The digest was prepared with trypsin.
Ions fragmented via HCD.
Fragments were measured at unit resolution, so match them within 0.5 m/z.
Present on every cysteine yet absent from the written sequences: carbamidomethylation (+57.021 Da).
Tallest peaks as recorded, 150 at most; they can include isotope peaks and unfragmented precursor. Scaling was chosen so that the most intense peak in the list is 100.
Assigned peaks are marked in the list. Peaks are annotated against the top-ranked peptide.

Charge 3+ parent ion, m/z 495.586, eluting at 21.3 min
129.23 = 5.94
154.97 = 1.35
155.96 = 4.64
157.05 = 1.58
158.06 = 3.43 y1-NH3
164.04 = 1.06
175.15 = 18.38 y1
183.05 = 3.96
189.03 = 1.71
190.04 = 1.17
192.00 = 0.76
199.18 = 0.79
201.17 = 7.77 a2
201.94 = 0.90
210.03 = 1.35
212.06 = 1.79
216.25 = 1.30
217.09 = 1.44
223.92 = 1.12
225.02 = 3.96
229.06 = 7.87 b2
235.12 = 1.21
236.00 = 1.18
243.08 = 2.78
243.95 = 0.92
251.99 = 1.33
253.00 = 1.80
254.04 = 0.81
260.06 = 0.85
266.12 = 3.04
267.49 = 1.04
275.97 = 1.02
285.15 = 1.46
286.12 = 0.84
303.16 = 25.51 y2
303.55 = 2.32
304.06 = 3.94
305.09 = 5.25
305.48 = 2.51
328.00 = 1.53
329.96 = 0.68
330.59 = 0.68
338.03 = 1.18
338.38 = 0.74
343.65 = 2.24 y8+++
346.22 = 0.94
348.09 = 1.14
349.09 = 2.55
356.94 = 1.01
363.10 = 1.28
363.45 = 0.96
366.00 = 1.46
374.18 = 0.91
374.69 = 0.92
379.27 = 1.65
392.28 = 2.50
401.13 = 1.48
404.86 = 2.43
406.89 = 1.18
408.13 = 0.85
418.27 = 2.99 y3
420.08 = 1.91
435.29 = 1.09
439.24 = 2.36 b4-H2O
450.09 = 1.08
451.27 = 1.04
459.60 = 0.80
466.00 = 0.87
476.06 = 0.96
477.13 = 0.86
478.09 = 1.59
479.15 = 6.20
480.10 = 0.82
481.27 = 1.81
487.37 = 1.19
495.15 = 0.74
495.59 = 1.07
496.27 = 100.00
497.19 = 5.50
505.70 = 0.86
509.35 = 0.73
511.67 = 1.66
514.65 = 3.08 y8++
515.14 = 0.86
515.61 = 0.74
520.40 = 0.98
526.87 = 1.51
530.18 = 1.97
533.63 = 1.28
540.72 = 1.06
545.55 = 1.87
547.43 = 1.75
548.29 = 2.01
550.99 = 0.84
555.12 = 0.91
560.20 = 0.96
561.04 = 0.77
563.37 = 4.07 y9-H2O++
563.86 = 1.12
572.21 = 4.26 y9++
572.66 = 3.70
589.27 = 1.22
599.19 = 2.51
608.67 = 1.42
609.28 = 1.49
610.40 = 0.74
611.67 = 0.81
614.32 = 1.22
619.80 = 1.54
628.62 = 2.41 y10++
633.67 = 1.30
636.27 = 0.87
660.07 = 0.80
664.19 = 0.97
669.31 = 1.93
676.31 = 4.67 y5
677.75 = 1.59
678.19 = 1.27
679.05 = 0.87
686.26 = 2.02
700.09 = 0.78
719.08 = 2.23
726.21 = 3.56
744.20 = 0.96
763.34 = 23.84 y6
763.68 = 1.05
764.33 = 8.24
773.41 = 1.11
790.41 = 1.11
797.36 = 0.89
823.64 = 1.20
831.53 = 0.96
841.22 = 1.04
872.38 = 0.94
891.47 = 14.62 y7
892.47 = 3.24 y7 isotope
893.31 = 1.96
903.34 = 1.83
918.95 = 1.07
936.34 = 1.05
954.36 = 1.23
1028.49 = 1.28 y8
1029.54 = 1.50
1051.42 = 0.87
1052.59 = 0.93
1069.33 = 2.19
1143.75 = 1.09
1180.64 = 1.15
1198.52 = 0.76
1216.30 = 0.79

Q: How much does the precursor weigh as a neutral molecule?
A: The expression (m/z − 1.00728) × 3 evaluates to 1483.736 Da.

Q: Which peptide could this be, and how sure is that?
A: LDLDHKSEEDKR
Assignment confidence: good

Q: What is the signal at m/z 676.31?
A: mz=676.31; ion=y5; description=the last 5 residues (EEDKR), charge 1+

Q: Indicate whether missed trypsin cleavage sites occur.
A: Total missed: 2 (after K6 and K11).

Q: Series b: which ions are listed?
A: b2.

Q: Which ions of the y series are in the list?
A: y1, y2, y3, y5, y6, y7, y8, y9 and y10.